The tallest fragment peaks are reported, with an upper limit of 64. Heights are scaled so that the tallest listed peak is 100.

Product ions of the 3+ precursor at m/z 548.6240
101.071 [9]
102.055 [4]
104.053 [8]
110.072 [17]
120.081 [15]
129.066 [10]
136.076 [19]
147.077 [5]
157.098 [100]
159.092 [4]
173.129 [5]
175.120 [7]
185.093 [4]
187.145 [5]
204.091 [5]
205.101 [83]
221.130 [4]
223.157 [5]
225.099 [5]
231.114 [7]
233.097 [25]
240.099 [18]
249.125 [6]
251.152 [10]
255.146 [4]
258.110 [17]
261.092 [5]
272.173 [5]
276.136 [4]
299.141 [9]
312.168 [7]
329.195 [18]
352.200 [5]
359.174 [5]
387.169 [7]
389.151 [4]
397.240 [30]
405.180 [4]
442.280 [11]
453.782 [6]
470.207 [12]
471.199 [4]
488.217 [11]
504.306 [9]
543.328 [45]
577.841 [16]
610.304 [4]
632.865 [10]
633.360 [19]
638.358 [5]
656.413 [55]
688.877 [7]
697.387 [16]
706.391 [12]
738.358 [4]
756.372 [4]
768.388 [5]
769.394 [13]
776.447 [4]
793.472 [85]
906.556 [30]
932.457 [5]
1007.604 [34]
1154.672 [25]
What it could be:
1) TMEQFTIHLTIGPR | confident
Mods: none; Theoretical neutral mass: 1642.8501 Da; Species: Zalophus californianus; Measured neutral mass: 1642.850 Da; Stretches of unproven order: T1-M2, E3-Q4
Peak annotations: y7 = 793.472, a2 = 205.101, y6 = 656.413, y5 = 543.328, y9 = 1007.604, y7 2+ = 397.240, y8 = 906.556, b2 = 233.097, y10 = 1154.672, y11-NH3 2+ = 633.360, int(EQ-H2O) = 240.099, y3 = 329.195, immonium H = 110.072, int(EQ) = 258.110, y12-H2O 2+ = 697.387, y10 2+ = 577.841, immonium F = 120.081, y12 2+ = 706.391, y4 = 442.280, y11-H2O 2+ = 632.865, int(IH) = 251.152, immonium Q = 101.071, y9 2+ = 504.306, immonium M = 104.053, int(EQF-H2O) = 387.169, y3-NH3 = 312.168, y1 = 175.120, int(FT-H2O) = 231.114, y8 2+ = 453.782, int(FT) = 249.125, y2 = 272.173, int(TIH) = 352.200, int(ME) = 261.092, int(IH-CO) = 223.157, int(MEQ) = 389.151, immonium E = 102.055, int(FT-CO) = 221.130, y7-NH3 = 776.447, y2-NH3 = 255.146, int(QF) = 276.136, int(EQF) = 405.180

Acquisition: This sample is of Zalophus californianus origin. Sample conditions: material: plasma, undepleted. Protease used: trypsin. Data acquired on Orbitrap Fusion Lumos.